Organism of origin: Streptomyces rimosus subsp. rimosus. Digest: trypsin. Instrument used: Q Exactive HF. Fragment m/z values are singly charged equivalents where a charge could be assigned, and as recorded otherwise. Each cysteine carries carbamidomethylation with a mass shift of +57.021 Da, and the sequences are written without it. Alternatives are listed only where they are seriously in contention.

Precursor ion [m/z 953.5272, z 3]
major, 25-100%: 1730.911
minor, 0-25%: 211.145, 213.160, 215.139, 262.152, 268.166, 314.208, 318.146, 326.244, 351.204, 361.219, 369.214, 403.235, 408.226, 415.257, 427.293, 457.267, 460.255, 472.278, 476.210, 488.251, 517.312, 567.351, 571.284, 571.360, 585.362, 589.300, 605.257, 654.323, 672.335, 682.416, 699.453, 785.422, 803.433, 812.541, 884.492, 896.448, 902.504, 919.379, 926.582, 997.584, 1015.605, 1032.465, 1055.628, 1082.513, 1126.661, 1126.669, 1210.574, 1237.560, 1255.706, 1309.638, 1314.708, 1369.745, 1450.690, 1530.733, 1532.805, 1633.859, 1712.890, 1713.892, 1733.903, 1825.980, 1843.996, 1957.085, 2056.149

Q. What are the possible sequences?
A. YGPLGTTLVIIPTYNEAENIKPIVSR (confidence 99%)

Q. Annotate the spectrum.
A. 262.152 y2, 361.219 y3, 571.360 y5, 699.453 y6, 812.541 y7, 926.582 y8, 1055.628 y9, 1126.661 y10, 1255.706 y11, 1369.745 y12, 1532.805 y13, 1633.859 y14, 1730.911 y15, 1843.996 y16, 1957.085 y17, 2056.149 y18, 318.146 b3, 488.251 b5, 589.300 b6, 803.433 b8, 902.504 b9, 1712.890 y15-H2O, 1713.892 y15-NH3, 1825.980 y16-H2O, 571.284 b6-H2O, 672.335 b7-H2O, 785.422 b8-H2O, 884.492 b9-H2O, 460.255 a5, 211.145 int(PL), 213.160 int(LV), 215.139 int(TL), 268.166 int(GPL), 314.208 int(TLV), 326.244 int(LVI), 369.214 int(PLGT), 415.257 int(TTLV), 427.293 int(TLVI), 605.257 int(PTYNE)